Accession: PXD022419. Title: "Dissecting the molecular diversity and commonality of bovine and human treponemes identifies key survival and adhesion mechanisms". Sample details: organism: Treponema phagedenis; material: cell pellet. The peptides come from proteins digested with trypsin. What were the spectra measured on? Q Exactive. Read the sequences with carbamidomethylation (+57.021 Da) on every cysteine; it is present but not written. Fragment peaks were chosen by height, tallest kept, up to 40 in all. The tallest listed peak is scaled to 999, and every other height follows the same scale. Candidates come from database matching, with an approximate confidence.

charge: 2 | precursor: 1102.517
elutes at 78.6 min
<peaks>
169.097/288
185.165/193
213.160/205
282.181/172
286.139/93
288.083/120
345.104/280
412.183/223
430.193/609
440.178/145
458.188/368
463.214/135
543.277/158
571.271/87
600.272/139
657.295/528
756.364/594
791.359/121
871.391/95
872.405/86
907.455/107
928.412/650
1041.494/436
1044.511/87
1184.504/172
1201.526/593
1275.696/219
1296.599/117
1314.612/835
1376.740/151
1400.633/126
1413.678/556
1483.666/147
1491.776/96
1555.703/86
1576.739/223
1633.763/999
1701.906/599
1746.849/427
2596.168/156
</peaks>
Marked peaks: 463.214 is y4+, 600.272 is y5+, 657.295 is y6+, 756.364 is y7+, 871.391 is y8+, 928.412 is y9+, 1041.494 is y10+, 1201.526 is y11+, 1314.612 is y12+, 1413.678 is y13+, 1576.739 is y14+, 1633.763 is y15+, 1746.849 is y16+, 288.083 is b3+, 345.104 is b4+, 458.188 is b5+, 571.271 is b6+, 791.359 is b8+, 1184.504 is y11-NH3+, 1296.599 is y12-H2O+, 440.178 is b5-H2O+, 430.193 is a5+, 543.277 is a6+, 185.165 is VL-CO internal, 213.160 is VL internal, 286.139 is DGI internal
Peptide candidates:
  N(deam)GDGIIGYVLCIGDVGHNDSK (prob. 95%)
Modified residues: deamidation on N1 | Elemental formula: C93H146N26O34S | Theoretical neutral mass: 2203.0215 Da | Cleavages seen: 15 of 20 | Residues the ladder does not order: N1-D3, N18-K21